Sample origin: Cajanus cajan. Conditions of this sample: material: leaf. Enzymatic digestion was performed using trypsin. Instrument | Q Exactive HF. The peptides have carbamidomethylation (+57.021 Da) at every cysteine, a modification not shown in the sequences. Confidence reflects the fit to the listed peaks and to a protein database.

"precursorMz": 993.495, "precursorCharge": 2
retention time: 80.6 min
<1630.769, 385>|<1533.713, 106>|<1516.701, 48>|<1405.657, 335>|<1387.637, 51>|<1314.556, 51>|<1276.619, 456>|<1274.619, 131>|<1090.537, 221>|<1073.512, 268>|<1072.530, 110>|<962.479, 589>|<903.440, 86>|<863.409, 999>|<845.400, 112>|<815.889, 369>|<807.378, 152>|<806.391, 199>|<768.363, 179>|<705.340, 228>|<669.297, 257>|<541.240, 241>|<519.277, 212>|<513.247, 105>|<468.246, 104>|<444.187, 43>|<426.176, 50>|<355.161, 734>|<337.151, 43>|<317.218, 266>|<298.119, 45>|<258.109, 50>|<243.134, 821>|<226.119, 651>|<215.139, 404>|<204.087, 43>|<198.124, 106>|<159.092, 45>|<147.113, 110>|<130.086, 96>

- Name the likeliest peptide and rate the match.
  IEIPQEWQVGTGESN[Deamidated]GLK (0.95)

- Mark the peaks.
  [(147.11, "y1"), (317.22, "y3"), (519.28, "y5"), (705.34, "y7"), (806.39, "y8"), (863.41, "y9"), (962.48, "y10"), (1090.54, "y11"), (1276.62, "y12"), (1405.66, "y13"), (1533.71, "y14"), (1630.77, "y15"), (815.89, "y15++"), (243.13, "b2"), (130.09, "y1-NH3"), (845.40, "y9-H2O"), (1072.53, "y11-H2O"), (1073.51, "y11-NH3"), (1387.64, "y13-H2O"), (1516.70, "y14-NH3"), (807.38, "y15-NH3++"), (215.14, "a2"), (198.12, "internal PQ-CO"), (226.12, "internal PQ"), (258.11, "internal QE"), (337.15, "internal PQE-H2O"), (355.16, "internal PQE"), (426.18, "internal QEW-H2O"), (444.19, "internal QEW"), (468.25, "internal EIPQ"), (541.24, "internal PQEW"), (669.30, "internal PQEWQ"), (768.36, "internal PQEWQV"), (159.09, "immonium W")]

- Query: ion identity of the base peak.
  m/z 863.409 corresponds to y9, i.e. the last 9 residues (GTGESNGLK), charge 1+.